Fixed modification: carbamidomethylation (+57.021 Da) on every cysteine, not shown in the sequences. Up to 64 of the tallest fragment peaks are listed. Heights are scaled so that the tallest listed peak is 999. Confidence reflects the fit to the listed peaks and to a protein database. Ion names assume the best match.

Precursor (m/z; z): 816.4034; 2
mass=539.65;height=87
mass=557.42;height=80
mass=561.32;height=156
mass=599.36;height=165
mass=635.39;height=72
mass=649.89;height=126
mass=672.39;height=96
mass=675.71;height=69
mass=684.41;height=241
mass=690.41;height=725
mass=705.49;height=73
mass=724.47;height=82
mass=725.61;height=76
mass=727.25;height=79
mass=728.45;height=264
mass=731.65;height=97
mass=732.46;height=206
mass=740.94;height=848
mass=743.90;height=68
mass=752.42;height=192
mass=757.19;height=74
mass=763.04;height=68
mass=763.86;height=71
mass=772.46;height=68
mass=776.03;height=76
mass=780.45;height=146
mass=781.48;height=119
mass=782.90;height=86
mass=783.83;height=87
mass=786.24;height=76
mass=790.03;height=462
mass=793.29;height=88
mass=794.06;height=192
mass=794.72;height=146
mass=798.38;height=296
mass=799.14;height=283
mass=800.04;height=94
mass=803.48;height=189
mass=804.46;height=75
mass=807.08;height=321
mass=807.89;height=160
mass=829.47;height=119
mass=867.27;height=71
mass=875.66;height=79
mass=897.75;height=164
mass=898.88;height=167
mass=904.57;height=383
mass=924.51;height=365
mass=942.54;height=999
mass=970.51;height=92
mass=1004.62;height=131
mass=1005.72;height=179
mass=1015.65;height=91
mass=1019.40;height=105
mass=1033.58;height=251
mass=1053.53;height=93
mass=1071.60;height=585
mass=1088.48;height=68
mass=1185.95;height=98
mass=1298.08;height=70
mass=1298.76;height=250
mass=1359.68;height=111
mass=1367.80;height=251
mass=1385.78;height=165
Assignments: 561.32 y5+; 690.41 y6+ +E; 803.48 y7+ +L; 904.57 y8+ +T; 1033.58 y9+ +E; 599.36 b6+; 728.45 b7+ +E; 829.47 b8+ +T; 942.54 b9+ +L; 1071.60 b10+ +E; 1298.76 b12+ +NL; 1385.78 b13+ +S; 672.39 y6-H2O+; 924.51 b9-H2O+; 1053.53 b10-H2O+; 1367.80 b13-H2O+; 807.08 parent-H2O++; 804.46 y7+ 13C
Peptide call: AGIEDIETLENLSLD, very strong
Calculated mass: 1630.7938 Da | Mass error: -0.9 ppm | Share of listed intensity explained: 46% | Backbone bonds with an ion: 7 of 14 | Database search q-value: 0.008 | Organism: Mus musculus | Neutral mass: 1630.792 Da | Termini: one end was not made by the enzyme

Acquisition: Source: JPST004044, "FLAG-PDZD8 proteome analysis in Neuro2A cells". Species sampled: Mus musculus. The sample: strain: Neuro2A; material: cells; extract: FLAG immunoprecipitate. Digestion was done with trypsin. Data acquired on LTQ Orbitrap. Fragment m/z values are accurate only to about 0.5.